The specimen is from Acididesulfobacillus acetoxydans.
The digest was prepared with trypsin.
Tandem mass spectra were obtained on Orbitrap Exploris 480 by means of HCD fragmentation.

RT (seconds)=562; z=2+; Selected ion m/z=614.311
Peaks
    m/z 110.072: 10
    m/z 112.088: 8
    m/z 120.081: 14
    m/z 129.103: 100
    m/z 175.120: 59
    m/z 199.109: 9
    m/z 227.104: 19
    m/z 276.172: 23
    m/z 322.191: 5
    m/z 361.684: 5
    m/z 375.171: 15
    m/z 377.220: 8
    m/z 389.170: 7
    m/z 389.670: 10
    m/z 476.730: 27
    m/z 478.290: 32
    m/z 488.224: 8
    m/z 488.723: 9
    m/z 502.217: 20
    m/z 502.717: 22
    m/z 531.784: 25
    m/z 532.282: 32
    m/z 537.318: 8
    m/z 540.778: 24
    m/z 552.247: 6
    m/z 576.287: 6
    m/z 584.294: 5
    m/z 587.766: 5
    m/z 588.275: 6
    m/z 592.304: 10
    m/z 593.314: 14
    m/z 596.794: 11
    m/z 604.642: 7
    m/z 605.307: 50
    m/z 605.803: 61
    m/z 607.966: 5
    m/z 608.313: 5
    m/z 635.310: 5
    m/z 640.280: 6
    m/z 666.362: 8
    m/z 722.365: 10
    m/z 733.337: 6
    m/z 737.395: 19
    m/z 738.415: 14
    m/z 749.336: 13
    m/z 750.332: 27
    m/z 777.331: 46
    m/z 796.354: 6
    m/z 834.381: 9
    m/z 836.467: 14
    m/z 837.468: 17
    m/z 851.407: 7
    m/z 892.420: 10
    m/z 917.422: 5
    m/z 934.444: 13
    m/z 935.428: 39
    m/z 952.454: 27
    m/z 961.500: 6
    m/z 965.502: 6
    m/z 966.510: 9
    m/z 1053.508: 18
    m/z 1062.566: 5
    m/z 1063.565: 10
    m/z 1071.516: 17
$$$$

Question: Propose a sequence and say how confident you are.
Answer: FKTEEDFRR
ID confidence: firm, 99%
Also possible: n/a

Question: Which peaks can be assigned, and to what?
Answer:
112.088	R-NH3 immonium
120.081	F immonium
175.120	y1
276.172	b2
361.684	y5++
377.220	b3
476.730	y7++
478.290	y3
540.778	y8++
576.287	y4-NH3
593.314	y4
605.307	prec-H2O++
605.803	prec-NH3++
635.310	b5
722.365	y5
750.332	b6
834.381	y6-NH3
851.407	y6
934.444	y7-H2O
935.428	y7-NH3
952.454	y7
1053.508	b8

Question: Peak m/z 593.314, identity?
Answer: Identity of m/z 593.314: y4 - the last 4 residues (DFRR), charge 1+.

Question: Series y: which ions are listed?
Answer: y1, y3, y4, y5, y6, y7 and y8.

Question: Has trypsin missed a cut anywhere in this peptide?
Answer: Cleavage did not occur after K2 and R8; the total is 2.

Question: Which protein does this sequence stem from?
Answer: Hdr-like menaquinol oxidoreductase iron-sulfur subunit 1 (DEACI_0675, A0A8S0XAK9), residues 66 to 74.